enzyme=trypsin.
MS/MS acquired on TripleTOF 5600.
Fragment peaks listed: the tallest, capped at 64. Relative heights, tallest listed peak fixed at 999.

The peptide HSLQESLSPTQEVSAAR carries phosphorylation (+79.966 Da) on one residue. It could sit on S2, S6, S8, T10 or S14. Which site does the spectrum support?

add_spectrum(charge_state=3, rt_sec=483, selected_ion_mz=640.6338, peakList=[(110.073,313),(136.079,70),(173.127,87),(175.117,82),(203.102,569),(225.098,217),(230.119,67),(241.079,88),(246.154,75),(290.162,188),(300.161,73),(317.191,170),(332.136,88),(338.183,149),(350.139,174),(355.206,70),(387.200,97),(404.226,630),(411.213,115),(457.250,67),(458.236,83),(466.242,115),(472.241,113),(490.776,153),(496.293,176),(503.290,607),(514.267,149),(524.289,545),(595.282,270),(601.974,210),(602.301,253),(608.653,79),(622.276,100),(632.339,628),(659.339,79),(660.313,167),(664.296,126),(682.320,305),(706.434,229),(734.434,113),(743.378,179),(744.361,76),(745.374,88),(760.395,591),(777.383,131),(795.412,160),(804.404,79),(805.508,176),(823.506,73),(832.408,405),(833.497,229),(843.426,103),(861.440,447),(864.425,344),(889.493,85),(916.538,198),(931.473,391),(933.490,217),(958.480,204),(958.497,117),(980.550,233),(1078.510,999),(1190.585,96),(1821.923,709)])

Looking at b6 at 682.320 and b7 at 795.412, the match is with S8, not with S6. The site that agrees with y8 at 861.440 and y9 at 958.497 is S8 and not T10. A modification at S8 accounts for b2 at 225.098, b5 at 595.282 and b6 at 682.320, whereas one at S2 does not. The site turns out to be S8: HSLQESLS[+79.9663]PTQEVSAAR.

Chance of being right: 99%
Peak annotations:
y4: 404.226
y6: 632.339
y5: 503.290
y7: 760.395
y8: 861.440
b8-H3PO4: 864.425
imm H: 110.073
b6: 682.320
b5: 595.282
b2: 225.098
y7-NH3: 743.378
y3: 317.191
b12-H3PO4(2+): 660.313
b7: 795.412
b3: 338.183
y10-H3PO4(2+): 514.267
b7-H2O: 777.383
b6-H2O: 664.296
y9: 958.497
b4: 466.242
y8-H2O: 843.426
y4-NH3: 387.200
b11-H3PO4: 1190.585
y1: 175.117
y2: 246.154
y3-NH3: 300.161